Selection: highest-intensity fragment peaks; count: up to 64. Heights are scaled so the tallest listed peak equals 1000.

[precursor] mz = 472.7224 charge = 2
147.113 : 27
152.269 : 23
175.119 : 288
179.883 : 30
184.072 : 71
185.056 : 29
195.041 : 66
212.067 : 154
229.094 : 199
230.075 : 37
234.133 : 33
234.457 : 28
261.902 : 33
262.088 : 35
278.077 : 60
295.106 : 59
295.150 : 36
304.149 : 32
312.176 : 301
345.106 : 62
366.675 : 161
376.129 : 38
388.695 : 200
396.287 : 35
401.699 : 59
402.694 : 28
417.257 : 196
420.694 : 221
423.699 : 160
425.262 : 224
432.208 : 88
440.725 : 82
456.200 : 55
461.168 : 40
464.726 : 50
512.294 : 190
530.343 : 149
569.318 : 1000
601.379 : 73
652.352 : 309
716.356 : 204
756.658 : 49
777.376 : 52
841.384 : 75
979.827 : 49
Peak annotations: y(1) +R = 175.119, y(2) +H = 312.176, y(3) +L = 425.262, y(4) +S = 512.294, y(5) +G = 569.318, y(6) +M[Oxidation] = 716.356, b(2) +NN = 229.094, b(3) +M[Oxidation] = 376.129, y(2)-NH3 = 295.150, y(6)-CH4SO = 652.352, b(2)-NH3 = 212.067, parent-CH4SO^2+ = 440.725, NM[Oxidation] internal = 262.088
Candidate peptides: {"NNM[Oxidation]GSLHR": 0.99}
Theoretical neutral mass: 943.4294 Da
Mass error: +0.9 ppm
Share of listed intensity explained: 57%
Cleavages seen: 6 of 7
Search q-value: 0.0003
Neutral mass: 943.430 Da

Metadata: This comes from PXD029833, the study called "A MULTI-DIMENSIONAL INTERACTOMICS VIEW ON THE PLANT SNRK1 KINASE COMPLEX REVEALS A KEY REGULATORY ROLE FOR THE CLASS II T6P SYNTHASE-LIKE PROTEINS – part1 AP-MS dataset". Sample origin: Arabidopsis thaliana. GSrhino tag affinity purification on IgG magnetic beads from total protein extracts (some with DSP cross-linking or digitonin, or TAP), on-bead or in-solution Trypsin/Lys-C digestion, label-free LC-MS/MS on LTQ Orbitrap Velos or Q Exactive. The peptides result from digestion with trypsin.